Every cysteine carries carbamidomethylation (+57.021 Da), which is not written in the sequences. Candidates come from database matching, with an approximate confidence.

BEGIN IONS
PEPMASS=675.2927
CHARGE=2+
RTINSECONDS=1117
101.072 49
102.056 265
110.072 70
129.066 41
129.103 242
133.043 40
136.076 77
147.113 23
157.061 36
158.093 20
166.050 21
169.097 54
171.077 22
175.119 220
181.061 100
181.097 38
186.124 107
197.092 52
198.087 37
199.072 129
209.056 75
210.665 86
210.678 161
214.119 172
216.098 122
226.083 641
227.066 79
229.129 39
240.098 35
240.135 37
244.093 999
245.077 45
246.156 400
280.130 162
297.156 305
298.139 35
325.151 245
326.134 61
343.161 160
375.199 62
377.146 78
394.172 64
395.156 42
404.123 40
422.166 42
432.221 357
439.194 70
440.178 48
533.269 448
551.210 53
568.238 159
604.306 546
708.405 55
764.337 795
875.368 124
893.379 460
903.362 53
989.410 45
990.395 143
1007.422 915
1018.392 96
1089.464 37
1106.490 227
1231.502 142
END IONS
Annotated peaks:
y1: 175.119
y2: 246.156
y3: 375.199
y4: 432.221
y5: 533.269
y6: 604.306
y7: 764.337
y8: 893.379
y9: 1007.422
y10: 1106.490
b2: 244.093
b3: 343.161
y1-NH3: 158.093
y2-NH3: 229.129
y8-H2O: 875.368
y9-H2O: 989.410
y9-NH3: 990.395
y10-NH3: 1089.464
b2-H2O: 226.083
b2-NH3: 227.066
b3-H2O: 325.151
b3-NH3: 326.134
b4-H2O: 439.194
b4-NH3: 440.178
b5-H2O: 568.238
a1: 102.056
a2: 216.098
NV-CO internal: 186.124
NV internal: 214.119
NEC internal: 404.123
imm. C(cam): 133.043
Proposed peptide: ENVNECATGEAR
Probability correct: 99%
Elemental formula: C51H84N18O23S | Precursor mass error: +2.3 ppm | Precursor neutral mass: 1348.571 Da | Stretches of unproven order: E1-N2

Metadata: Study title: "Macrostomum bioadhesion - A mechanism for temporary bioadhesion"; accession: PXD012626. Taxon: Macrostomum lignano. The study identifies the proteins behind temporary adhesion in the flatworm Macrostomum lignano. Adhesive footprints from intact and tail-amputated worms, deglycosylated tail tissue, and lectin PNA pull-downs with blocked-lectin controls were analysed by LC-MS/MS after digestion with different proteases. Sample details: strain: DV1; material: tail tissue; extract: deglycosylated. Proteins were subjected to digestion with trypsin. Acquisition: HCD on Q Exactive.